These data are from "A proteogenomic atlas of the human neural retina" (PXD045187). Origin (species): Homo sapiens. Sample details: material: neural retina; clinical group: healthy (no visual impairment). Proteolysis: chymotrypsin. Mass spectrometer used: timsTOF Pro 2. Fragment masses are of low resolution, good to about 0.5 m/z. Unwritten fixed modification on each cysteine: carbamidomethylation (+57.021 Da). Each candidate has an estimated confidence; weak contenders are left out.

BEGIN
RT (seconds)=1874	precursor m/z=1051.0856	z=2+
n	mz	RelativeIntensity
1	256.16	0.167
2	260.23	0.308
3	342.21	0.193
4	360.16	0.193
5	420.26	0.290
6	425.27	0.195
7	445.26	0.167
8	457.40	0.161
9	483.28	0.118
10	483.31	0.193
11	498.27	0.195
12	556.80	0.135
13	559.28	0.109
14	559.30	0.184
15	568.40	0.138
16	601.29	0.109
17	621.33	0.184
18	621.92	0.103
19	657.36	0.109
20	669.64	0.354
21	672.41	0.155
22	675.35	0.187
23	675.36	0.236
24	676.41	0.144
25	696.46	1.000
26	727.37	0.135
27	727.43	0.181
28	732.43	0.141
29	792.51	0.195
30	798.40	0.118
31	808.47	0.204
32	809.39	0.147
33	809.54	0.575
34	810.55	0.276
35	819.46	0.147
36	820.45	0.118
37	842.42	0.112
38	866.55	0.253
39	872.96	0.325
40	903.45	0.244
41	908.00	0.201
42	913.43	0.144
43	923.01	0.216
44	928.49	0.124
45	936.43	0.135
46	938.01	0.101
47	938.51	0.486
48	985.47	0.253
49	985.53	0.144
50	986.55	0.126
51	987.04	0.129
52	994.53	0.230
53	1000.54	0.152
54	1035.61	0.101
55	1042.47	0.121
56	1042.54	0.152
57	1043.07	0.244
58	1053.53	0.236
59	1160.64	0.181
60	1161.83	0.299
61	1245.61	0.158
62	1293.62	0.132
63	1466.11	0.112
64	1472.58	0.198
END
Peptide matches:
1) LLKVNQIGSVTESIQACKL (prob. 0.50)
2) LLKVNQIGSVTESLQACKL (prob. 0.50)
Observed mass: 2100.157 Da
Peak labels (best match):
b(6) 696.46
b(7) 809.54
y(2) 260.23
y(3) 420.26
b(7) isotope 810.55
b(8) 866.55
y(18)++ 994.53
b(7)-NH3 792.51
y(7) 819.46
b(18)++ or y(18)-H2O++ 985.53
y(6) 732.43
b(5) 568.40
y(5)-H2O 601.29
y(17)++ 938.01
b(10)-NH3 1035.61